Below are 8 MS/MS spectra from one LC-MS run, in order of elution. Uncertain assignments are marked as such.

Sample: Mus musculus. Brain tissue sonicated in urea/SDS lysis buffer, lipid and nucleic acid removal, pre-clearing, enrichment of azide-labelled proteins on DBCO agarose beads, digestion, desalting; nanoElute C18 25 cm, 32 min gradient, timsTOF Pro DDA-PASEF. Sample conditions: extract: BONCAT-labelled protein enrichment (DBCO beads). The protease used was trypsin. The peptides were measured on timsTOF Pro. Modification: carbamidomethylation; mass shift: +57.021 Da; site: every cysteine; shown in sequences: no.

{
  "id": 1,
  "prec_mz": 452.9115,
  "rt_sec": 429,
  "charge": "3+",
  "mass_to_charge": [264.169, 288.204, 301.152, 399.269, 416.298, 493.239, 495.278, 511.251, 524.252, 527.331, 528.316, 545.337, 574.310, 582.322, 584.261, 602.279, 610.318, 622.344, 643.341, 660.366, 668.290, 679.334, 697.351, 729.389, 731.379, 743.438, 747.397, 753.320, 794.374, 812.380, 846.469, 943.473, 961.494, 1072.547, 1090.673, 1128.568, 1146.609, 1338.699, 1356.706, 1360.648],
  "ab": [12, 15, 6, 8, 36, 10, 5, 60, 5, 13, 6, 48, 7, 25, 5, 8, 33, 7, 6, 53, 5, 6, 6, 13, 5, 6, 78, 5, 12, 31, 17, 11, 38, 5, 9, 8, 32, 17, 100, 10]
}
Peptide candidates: {"(pyro)-EVGKDVSDEKLR": "75%"}
Measured neutral mass: 1355.713 Da
Fragment ions: 288.204 (y2); 416.298 (y3); 545.337 (y4); 660.366 (y5); 747.397 (y6); 846.469 (y7); 961.494 (y8); 1146.609 (y10); 511.251 (b5); 610.318 (b6); 697.351 (b7); 812.380 (b8); 399.269 (y3-NH3); 527.331 (y4-H2O); 528.316 (y4-NH3); 264.169 (y4-H2O^2+); 643.341 (y5-NH3); 729.389 (y6-H2O); 493.239 (b5-H2O); 679.334 (b7-H2O); 794.374 (b8-H2O); 582.322 (a6); 1356.706 (p); 301.152 (internal GKD)

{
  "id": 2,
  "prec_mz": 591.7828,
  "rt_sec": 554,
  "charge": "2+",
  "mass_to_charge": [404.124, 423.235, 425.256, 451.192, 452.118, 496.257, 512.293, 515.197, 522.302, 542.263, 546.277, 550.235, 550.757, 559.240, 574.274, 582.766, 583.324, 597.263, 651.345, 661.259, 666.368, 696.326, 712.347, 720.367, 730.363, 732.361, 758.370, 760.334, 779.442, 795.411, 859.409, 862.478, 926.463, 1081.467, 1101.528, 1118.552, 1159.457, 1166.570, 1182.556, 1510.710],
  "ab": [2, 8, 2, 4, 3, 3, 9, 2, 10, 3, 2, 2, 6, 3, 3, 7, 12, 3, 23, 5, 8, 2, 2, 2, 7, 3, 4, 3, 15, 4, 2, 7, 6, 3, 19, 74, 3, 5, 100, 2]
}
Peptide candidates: {"(fo)-GGNM(ox)KEVFTR": "80%"}
Measured neutral mass: 1181.551 Da
Fragment ions: 423.235 (y3); 522.302 (y4); 651.345 (y5); 779.442 (y6); 926.463 (y7); 404.124 (b4); 661.259 (b6); 760.334 (b7); 862.478 (y7-CH4SO); 515.197 (b5-NH3); 597.263 (b6-CH4SO); 696.326 (b7-CH4SO); 1182.556 (p)

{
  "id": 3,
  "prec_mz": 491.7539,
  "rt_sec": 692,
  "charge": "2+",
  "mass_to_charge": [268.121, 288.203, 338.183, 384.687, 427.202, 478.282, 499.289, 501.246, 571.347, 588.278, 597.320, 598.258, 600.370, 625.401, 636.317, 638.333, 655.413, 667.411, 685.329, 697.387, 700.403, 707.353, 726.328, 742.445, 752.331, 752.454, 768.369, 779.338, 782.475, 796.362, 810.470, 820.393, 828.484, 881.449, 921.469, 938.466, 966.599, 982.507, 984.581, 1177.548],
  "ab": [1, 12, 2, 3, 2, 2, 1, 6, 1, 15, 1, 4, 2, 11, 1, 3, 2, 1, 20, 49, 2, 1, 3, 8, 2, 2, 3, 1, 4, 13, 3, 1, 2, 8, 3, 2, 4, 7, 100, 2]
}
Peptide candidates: {"TLT(-h2o)PSYYR": "90%"}
Backbone bonds with an ion: 6 of 7
Species: Mus musculus
Measured neutral mass: 981.493 Da
Order taken from the database: Y7-R8
Fragment ions: 338.183 (y2); 501.246 (y3); 588.278 (y4); 685.329 (y5); 768.369 (y6); 384.687 (y6^2+); 881.449 (y7)

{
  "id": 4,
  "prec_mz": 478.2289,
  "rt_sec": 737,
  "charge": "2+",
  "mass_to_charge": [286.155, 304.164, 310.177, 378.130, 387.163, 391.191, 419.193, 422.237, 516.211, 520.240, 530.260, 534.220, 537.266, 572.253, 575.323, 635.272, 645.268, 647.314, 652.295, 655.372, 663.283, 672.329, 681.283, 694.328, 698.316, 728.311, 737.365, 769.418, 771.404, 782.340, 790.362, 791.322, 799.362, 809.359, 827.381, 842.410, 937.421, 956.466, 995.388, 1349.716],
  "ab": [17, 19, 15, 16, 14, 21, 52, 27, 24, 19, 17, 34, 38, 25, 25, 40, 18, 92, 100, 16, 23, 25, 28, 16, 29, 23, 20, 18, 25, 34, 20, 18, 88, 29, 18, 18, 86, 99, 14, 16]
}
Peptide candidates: {"(fo)-KFDDFQK": "90%"}
Backbone bonds with an ion: 5 of 6
Species: Mus musculus
Measured neutral mass: 954.443 Da
Order taken from the database: Q6-K7
Fragment ions: 422.237 (y3); 537.266 (y4); 652.295 (y5); 799.362 (y6); 304.164 (b2); 419.193 (b3); 534.220 (b4); 681.283 (b5); 520.240 (y4-NH3); 635.272 (y5-NH3); 782.340 (y6-NH3); 286.155 (b2-H2O); 516.211 (b4-H2O); 663.283 (b5-H2O); 378.130 (internal FDD)

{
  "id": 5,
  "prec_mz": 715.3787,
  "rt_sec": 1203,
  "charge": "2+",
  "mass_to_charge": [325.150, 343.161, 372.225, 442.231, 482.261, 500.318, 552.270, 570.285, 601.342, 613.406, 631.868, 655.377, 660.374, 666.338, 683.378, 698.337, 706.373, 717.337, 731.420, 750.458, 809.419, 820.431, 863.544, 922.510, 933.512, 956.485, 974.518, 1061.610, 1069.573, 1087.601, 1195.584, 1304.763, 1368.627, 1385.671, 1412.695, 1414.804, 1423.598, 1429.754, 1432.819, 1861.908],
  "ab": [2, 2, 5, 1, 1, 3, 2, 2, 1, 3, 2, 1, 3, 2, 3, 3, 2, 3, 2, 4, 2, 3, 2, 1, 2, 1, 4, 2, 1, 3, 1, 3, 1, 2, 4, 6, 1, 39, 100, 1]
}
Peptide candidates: {"(fo)-NSLLNEDLEKVK": "30%"}
Measured neutral mass: 1428.743 Da
Fragment ions: 731.420 (y6); 974.518 (y8); 1087.601 (y9); 343.161 (b3); 570.285 (b5); 1069.573 (y9-H2O); 325.150 (b3-H2O); 552.270 (b5-H2O); 706.373 (p-H2O^2+); 1429.754 (p)

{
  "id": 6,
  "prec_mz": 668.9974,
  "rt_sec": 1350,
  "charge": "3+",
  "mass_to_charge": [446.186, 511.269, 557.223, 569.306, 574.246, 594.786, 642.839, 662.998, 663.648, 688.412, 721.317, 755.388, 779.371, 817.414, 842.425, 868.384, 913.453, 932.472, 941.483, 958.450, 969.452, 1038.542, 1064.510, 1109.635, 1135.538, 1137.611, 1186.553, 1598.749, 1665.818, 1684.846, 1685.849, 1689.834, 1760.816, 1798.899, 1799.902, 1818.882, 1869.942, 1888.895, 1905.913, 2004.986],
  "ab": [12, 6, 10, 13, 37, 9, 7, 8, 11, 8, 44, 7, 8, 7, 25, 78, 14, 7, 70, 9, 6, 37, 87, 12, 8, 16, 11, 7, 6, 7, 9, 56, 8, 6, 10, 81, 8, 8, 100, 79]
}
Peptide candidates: {"VSEGPRPFAPVFFQSD(-h2o)DK": "35%", "VSEGPRPFAPVFFQSDD(-h2o)K": "35%", "VSEGPRPFAPVFFQS(-h2o)DDK": "20%"}
Same sequence; the site is what is uncertain.
Species: Mus musculus
Measured neutral mass: 2003.970 Da
Fragment ions (first sequence): 446.186 (y4); 574.246 (y5); 721.317 (y6); 868.384 (y7); 1064.510 (y9); 1135.538 (y10); 1689.834 (y15); 1818.882 (y16); 1905.913 (y17); 941.483 (b9); 1038.542 (b10); 1137.611 (b11); 569.306 (b11^2+); 642.839 (b12^2+); 557.223 (y5-NH3); 1888.895 (y17-NH3); 662.998 (p-H2O^3+); 2004.986 (p)

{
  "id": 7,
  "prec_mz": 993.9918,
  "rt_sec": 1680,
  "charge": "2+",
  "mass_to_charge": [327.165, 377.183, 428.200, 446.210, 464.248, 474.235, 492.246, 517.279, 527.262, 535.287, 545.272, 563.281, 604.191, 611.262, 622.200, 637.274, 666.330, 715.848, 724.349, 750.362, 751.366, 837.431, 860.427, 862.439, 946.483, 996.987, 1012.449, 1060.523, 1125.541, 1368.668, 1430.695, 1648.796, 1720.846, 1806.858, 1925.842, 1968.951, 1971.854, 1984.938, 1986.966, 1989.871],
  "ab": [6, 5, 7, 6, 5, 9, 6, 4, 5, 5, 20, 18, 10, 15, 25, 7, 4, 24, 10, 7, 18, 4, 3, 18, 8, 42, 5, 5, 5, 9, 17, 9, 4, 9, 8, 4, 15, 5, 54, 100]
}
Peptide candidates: {"LAM(ox)QEFM(diox)ILPVGAESFR": "40%"}
Measured neutral mass: 1985.969 Da
Fragment ions: 666.330 (y6); 862.439 (y8); 1012.449 (b8); 1125.541 (b9); 1986.966 (p)

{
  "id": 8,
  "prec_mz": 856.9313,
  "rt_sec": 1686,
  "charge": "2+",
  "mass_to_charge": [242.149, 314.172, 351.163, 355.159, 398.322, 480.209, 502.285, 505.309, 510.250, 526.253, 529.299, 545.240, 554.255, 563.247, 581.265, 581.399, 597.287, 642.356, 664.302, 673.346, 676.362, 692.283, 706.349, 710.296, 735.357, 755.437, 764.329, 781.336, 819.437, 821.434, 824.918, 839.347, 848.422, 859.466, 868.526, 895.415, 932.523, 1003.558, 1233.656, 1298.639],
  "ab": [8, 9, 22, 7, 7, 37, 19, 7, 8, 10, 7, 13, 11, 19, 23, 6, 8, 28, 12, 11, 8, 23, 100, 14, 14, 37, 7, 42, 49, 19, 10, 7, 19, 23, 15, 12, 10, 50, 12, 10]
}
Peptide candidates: {"(pyro)-EPAAETEALLGM(ox)DLVR": "40%"}
Measured neutral mass: 1711.848 Da
Fragment ions: 706.349 (y6); 819.437 (y7); 932.523 (y8); 1003.558 (y9); 502.285 (y9^2+); 1233.656 (y11); 351.163 (b4); 480.209 (b5); 581.265 (b6); 710.296 (b7); 781.336 (b8); 642.356 (y6-CH4SO); 755.437 (y7-CH4SO); 868.526 (y8-CH4SO); 673.346 (y12-NH3^2+); 563.247 (b6-H2O); 692.283 (b7-H2O); 848.422 (p-NH3^2+); 314.172 (internal EAL)